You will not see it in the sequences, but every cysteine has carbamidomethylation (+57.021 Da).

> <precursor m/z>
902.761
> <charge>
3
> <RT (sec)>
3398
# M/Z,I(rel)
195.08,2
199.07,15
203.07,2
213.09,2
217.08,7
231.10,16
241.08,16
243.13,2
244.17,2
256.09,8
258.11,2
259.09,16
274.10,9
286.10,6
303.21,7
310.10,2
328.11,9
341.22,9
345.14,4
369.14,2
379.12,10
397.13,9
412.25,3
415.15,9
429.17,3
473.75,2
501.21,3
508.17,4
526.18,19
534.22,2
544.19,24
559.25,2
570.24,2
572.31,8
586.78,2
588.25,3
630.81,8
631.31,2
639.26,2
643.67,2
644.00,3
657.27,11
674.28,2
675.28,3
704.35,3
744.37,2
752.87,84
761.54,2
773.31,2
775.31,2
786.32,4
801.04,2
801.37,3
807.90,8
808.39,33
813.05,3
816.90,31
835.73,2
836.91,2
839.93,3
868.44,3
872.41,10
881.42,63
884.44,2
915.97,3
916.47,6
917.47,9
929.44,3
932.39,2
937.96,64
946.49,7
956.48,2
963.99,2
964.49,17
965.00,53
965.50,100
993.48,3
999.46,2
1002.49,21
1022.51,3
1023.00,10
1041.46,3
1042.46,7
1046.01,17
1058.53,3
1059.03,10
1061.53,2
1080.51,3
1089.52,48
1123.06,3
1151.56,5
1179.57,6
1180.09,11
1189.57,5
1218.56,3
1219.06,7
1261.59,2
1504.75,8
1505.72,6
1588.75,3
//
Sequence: (+43.01)-VKEESSELEQPFAQDTSSVGPDRK 90%
Mods: carbamylation on the N-terminus | Molecular formula: C113H180N32O45 | Calculated mass: 2705.2780 Da | Explained intensity: 53% | Bonds covered: 15 of 23 | Measured neutral mass: 2705.261 Da
Labelled peaks: 303.21: y2+, 572.31: y5+, 946.49: y9+, 473.75: y9++, 1061.53: y10+, 1189.57: y11+, 630.81: y12++, 704.35: y13++, 1504.75: y14+, 752.87: y14++, 816.90: y15++, 881.42: y16++, 937.96: y17++, 1002.49: y18++, 1046.01: y19++, 1089.52: y20++, 1218.56: y22++, 586.78: y11-NH3++, 744.37: y14-NH3++, 807.90: y15-H2O++, 808.39: y15-NH3++, 872.41: y16-H2O++, 929.44: y17-NH3++, 993.48: y18-H2O++, 1080.51: y20-H2O++, 199.07: int. ES-H2O, 213.09: int. PD, 217.08: int. ES, 231.10: int. EE-CO, 241.08: int. EE-H2O, 243.13: int. EL, 258.11: int. EQ, 259.09: int. EE, 345.14: int. QDT, 559.25: int. PFAQD, 1219.06: y22++ 13C

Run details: Sampled organism(s): Homo sapiens. Sample details: strain: U2OS; treatment: hydroxyurea; time: 24 h; extract: His10-SUMO-2 conjugate purification (denaturing). The method of fragmentation was HCD.